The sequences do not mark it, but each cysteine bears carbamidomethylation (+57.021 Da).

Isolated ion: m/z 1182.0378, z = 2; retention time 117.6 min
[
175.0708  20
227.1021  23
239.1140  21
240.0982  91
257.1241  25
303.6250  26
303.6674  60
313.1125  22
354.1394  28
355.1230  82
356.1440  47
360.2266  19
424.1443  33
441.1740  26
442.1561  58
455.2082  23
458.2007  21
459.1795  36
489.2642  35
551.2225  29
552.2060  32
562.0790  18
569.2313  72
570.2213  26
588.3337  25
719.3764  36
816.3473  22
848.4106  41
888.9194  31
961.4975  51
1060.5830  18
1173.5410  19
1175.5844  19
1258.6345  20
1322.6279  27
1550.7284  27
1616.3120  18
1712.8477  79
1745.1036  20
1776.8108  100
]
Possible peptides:
  QQDSQPEEVM[+15.9949]DVLEMVENVK	99%
Monoisotopic mass: 2362.0668 Da
Mass error: -2.5 ppm
Explained intensity: 72%
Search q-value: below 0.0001
Measured neutral mass: 2362.061 Da
Residues the ladder does not order: D3-S4, P6-E7, E8-V9, N18-K20
Ion assignments: 227.1021 = int. PE, 239.1140 = b2-H2O, 240.0982 = b2-NH3, 257.1241 = b2, 354.1394 = b3-H2O, 355.1230 = b3-NH3, 356.1440 = int. PEE, 360.2266 = y3, 441.1740 = b4-H2O, 442.1561 = b4-NH3, 455.2082 = int. PEEV, 459.1795 = b4, 489.2642 = y4, 569.2313 = b5-H2O, 570.2213 = b5-NH3, 588.3337 = y5, 719.3764 = y6, 848.4106 = y7, 888.9194 = y15 2+, 961.4975 = y8, 1060.5830 = y9, 1173.5410 = p-NH3 2+, 1175.5844 = y10, 1258.6345 = y11-CH4SO, 1322.6279 = y11, 1550.7284 = y13, 1776.8108 = y15

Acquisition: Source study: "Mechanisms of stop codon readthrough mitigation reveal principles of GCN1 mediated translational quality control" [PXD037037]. The study's record names Caenorhabditis elegans and Homo sapiens. Proteins were subjected to digestion with trypsin. Spectra were recorded on Q Exactive HF using HCD fragmentation.